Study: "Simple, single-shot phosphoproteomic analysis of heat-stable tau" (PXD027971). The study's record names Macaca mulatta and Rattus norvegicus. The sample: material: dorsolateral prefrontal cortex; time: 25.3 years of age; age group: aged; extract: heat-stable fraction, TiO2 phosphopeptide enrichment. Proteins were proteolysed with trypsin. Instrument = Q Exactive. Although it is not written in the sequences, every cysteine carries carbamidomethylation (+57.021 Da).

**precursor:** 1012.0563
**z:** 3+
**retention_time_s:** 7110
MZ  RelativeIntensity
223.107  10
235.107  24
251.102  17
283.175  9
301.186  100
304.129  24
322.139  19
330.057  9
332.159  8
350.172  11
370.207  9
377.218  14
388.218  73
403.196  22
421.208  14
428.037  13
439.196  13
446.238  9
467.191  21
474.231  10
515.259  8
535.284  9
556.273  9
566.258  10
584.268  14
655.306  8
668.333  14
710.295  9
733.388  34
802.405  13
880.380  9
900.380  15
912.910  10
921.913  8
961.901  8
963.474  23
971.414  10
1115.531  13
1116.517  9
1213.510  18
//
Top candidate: AYSYVASSS[Phospho]PPLS[Phospho]PSS[Phospho]PSES[Phospho]PTFSPGK
Match confidence: 40%
Other possibilities: AYSYVASS[Phospho]SPPLS[Phospho]PSS[Phospho]PSES[Phospho]PTFSPGK 10%; AYSYVASSS[Phospho]PPLS[Phospho]PS[Phospho]SPSES[Phospho]PTFSPGK 10%; AYSYVAS[Phospho]SSPPLS[Phospho]PSS[Phospho]PSES[Phospho]PTFSPGK 5%
Localization is not certain.
Measured neutral mass: 3033.147 Da
Assigned peaks, taking the likeliest candidate: 301.186 -> y3, 388.218 -> y4, 733.388 -> y7, 304.129 -> b3-H2O, 235.107 -> b2, 467.191 -> b4-H2O, 322.139 -> b3, 1213.510 -> y11, 251.102 -> internal YS, 900.380 -> y8, 421.208 -> internal SYVA, 584.268 -> b5, 802.405 -> y8-H3PO4, 1115.531 -> y11-H3PO4, 350.172 -> internal SYV, 223.107 -> internal YS-CO, 566.258 -> b5-H2O, 535.284 -> y5, 283.175 -> y3-H2O, 370.207 -> y4-H2O, 556.273 -> a5, 332.159 -> internal FSP, 655.306 -> b6